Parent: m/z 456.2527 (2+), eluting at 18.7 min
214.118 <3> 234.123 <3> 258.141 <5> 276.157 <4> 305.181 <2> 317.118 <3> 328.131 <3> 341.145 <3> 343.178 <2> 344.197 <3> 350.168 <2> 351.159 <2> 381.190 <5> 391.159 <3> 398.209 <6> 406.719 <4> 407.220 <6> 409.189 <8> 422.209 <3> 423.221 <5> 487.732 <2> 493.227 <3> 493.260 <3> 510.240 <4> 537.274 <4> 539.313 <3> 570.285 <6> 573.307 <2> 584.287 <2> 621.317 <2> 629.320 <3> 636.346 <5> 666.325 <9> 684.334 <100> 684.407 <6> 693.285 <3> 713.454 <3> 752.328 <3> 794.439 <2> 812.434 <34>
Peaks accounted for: y(2) +EK 276.157, y(3) +F 423.221, y(4) +F 570.285, y(6) +GG 684.334, y(7) +K 812.434, y(7)++ 406.719, b(6) 636.346, y(2)-H2O 258.141, y(6)-H2O 666.325, y(7)-NH3++ 398.209, internal GGFF 409.189
Peptide call: VKGGFFEK
ID confidence: confident
Lower-ranked matches: none
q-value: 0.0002 | Protein match: N-acyl-D-glucosamine 2-epimerase (CCNA_03732, A0A0H3CCZ1) | Residues: 35-42 | Protein's organism: Caulobacter vibrioides

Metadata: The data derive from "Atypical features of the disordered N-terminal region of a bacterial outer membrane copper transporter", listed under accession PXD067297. Origin (species): Caulobacter vibrioides NA1000. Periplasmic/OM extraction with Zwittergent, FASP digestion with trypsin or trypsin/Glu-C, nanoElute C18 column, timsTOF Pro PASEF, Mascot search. The sample: strain: NA1000; medium: PYE. Proteins were subjected to digestion with trypsin. The instrument in this experiment was timsTOF Pro.